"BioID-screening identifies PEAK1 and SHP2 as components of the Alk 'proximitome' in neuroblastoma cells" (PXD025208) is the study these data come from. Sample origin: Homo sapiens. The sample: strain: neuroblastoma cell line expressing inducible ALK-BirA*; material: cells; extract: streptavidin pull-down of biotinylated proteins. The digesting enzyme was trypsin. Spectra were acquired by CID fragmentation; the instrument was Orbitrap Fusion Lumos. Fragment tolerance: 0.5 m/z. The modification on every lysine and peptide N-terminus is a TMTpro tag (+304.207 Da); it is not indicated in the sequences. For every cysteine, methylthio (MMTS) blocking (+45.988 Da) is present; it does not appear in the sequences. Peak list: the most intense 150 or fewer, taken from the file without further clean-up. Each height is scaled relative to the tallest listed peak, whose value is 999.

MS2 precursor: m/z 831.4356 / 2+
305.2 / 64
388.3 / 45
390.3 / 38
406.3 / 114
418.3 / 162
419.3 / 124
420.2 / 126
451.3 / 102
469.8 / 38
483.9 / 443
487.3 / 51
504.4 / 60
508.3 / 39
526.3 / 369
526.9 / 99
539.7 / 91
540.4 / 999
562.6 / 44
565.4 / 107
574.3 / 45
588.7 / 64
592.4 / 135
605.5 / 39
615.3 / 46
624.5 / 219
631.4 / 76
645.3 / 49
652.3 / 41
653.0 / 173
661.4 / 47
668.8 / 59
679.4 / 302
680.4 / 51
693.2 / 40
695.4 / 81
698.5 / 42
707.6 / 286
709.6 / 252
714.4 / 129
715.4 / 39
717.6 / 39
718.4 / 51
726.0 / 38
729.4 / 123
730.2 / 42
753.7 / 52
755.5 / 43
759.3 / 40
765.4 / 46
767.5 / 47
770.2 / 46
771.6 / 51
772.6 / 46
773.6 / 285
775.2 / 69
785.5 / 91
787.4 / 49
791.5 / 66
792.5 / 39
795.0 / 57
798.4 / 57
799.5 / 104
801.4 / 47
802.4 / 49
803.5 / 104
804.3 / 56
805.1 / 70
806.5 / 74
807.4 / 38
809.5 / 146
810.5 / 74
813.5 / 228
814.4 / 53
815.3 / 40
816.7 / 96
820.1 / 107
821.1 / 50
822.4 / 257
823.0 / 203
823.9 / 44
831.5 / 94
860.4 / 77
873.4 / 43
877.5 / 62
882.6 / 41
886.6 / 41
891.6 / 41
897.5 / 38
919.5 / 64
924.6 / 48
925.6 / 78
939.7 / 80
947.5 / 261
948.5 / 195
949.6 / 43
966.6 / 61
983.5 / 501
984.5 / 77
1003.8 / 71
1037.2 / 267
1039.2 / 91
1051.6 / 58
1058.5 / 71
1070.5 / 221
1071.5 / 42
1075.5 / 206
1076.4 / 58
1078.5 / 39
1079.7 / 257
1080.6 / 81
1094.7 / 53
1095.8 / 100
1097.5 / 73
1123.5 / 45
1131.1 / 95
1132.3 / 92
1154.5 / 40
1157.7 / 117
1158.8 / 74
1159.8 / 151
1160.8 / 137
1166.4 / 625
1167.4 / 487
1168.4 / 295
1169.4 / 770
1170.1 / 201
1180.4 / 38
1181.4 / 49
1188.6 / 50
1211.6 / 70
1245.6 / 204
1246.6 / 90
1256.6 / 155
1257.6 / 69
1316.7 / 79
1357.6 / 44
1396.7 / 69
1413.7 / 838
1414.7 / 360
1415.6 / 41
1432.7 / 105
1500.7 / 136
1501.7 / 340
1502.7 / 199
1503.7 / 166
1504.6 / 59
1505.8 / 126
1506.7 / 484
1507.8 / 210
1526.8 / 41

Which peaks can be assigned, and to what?
451.3 (y(1)), 508.3 (y(2)), 565.4 (y(3)), 714.4 (y(4)), 785.5 (y(5)), 886.6 (y(6)), 983.5 (y(7)), 1070.5 (y(8)), 1256.6 (y(9)), 406.3 (b(1)), 592.4 (b(2)), 679.4 (b(3)), 877.5 (b(5)), 1097.5 (b(7)), 1154.5 (b(8)), 1211.6 (b(9)), 966.6 (y(7)-NH3), 574.3 (b(2)-H2O), 661.4 (b(3)-H2O), 822.4 (precursor-H2O++), 680.4 (b(3) 13C), 715.4 (y(4) 13C), 984.5 (y(7) 13C), 1071.5 (y(8) 13C), 1257.6 (y(9) 13C)

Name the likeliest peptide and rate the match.
TWSPTACGGK
How sure: 99%

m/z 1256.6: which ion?
m/z 1256.6: y(9), the last 9 residues (WSPTACGGK), charge 1+.

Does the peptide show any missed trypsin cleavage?
None.